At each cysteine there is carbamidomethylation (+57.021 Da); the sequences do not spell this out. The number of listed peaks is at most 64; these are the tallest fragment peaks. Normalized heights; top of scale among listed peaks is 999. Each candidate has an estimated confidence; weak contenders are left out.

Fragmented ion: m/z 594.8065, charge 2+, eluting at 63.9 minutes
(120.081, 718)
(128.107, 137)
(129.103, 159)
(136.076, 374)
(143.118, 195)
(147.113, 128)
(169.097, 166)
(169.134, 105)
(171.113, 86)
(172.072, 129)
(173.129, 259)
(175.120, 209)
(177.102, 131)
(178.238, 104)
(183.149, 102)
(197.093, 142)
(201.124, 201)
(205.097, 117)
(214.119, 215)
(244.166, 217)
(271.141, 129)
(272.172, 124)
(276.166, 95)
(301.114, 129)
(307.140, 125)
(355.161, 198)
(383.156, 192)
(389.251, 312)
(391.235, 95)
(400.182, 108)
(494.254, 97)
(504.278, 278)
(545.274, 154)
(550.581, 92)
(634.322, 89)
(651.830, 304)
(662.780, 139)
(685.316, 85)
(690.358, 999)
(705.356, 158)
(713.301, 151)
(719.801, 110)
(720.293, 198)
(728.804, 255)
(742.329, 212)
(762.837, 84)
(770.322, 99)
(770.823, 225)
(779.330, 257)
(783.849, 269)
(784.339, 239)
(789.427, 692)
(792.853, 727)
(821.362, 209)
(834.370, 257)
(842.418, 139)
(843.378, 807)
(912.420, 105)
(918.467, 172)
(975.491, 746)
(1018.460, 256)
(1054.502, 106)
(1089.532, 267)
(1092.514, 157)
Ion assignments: y1 175.120, y2 276.166, y3 389.251, y4 504.278, y5 690.358, y6 789.427, y7 918.467, y8 975.491, y9 1089.532, y9^2 545.274, b2 214.119, b3 271.141, b4 400.182, b2-NH3 197.093, b4-NH3 383.156, int NGE 301.114
Putative peptide: VNGEVWDLTR [firm, 99%]
Modified residues: none; Calculated monoisotopic mass: 1187.5935 Da; Mass error: +4.2 ppm; Bond coverage: 9 of 9; Neutral mass: 1187.598 Da; Order taken from the database: none

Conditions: Organism of origin: Moorella thermoacetica ATCC 39073. Sample details: strain: ATCC 39073. Digestion protease: trypsin. Acquisition: HCD on Orbitrap Fusion Lumos.